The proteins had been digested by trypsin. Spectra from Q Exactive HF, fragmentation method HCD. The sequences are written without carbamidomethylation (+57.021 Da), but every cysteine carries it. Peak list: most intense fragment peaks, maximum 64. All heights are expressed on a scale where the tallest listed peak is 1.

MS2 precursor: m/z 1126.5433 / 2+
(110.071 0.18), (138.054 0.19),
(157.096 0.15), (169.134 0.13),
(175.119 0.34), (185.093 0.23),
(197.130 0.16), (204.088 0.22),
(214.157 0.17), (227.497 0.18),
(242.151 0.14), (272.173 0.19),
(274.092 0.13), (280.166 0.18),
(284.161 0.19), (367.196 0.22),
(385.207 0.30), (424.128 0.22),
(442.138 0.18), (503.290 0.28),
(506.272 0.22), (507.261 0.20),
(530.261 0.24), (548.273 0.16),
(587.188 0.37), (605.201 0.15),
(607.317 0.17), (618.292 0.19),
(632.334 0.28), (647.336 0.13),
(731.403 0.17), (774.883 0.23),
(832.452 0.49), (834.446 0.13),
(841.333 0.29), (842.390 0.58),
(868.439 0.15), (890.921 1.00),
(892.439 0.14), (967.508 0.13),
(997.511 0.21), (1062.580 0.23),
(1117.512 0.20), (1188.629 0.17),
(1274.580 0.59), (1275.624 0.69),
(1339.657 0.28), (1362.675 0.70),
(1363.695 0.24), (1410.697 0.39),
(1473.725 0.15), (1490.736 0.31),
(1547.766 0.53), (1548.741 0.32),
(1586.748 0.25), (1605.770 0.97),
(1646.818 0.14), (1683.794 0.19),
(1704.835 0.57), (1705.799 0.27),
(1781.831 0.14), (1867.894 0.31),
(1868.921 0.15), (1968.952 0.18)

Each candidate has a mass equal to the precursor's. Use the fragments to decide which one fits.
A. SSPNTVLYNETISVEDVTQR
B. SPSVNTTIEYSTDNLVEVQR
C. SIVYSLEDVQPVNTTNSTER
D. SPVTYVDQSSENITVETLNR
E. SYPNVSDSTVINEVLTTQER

D

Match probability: 90%
Matched peaks:
- a_2, 157.096
- y_1, 175.119
- b_2, 185.093
- b_3, 284.161
- b_4-18, 367.196
- b_4, 385.207
- y_4, 503.290
- b_5-18, 530.261
- b_5, 548.273
- y_5, 632.334
- b_6, 647.336
- y_6, 731.403
- y_7, 832.452
- y_10, 1188.629
- y_12, 1362.675
- y_13-17, 1473.725
- y_13, 1490.736
- y_14, 1605.770
- y_15, 1704.835
- y_16, 1867.894
- y_17, 1968.952